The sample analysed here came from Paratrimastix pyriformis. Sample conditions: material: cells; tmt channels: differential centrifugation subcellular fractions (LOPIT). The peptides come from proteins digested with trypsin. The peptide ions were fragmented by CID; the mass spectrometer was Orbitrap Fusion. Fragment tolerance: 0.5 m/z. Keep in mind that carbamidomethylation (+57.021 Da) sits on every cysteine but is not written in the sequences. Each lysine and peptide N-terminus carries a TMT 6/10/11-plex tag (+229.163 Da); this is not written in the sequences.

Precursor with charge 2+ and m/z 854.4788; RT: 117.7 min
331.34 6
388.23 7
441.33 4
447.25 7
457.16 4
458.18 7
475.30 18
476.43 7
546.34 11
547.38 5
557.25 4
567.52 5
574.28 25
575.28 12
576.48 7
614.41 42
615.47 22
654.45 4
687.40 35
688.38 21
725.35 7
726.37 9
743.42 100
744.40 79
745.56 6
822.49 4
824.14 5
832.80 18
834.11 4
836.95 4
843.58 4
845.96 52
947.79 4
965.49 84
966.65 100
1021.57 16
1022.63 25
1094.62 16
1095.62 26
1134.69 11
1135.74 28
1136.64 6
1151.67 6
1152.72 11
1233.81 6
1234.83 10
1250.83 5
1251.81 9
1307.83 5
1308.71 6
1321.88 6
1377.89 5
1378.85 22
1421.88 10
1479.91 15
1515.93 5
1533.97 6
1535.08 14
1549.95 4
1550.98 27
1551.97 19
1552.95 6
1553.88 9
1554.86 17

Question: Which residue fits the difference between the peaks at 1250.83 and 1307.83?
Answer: The separation is 57.00, consistent with glycine (G) at residue mass 57.02.

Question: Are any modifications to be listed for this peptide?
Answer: Modifications to report: none.

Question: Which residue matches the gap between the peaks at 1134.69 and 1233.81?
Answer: gap=99.12; residue=valine (V); residue mass=99.07

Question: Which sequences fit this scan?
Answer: TGSVIYDEGVGLLR - secure, 99%

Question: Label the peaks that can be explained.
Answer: 331.34 = b1+ | 388.23 = b2+ | 441.33 = y4-NH3+ | 447.25 = a3+ | 457.16 = b3-H2O+ | 475.30 = b3+ | 476.43 = b3+ isotope | 546.34 = a4+ | 574.28 = b4+ | 575.28 = b4+ isotope | 614.41 = y6+ | 615.47 = y6+ isotope | 687.40 = b5+ | 725.35 = y7-H2O+ | 726.37 = y7-NH3+ | 743.42 = y7+ | 822.49 = a6+ | 845.96 = precursor-H2O++ | 965.49 = b7+ | 1021.57 = y9+ | 1094.62 = b8+ | 1134.69 = y10+ | 1151.67 = b9+ | 1233.81 = y11+ | 1250.83 = b10+ | 1307.83 = b11+ | 1515.93 = b13-H2O+ | 1533.97 = b13+

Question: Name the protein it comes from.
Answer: Right handed beta helix domain-containing protein (PAPYR_5098, A0ABQ8UM34), residues 715 to 728.

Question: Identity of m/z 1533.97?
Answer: What appears at m/z 1533.97 is b13+, namely the first 13 residues (TGSVIYDEGVGLL), charge 1+.

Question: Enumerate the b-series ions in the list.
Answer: b1, b2, b3, b4, b5, b7, b8, b9, b10, b11 and b13.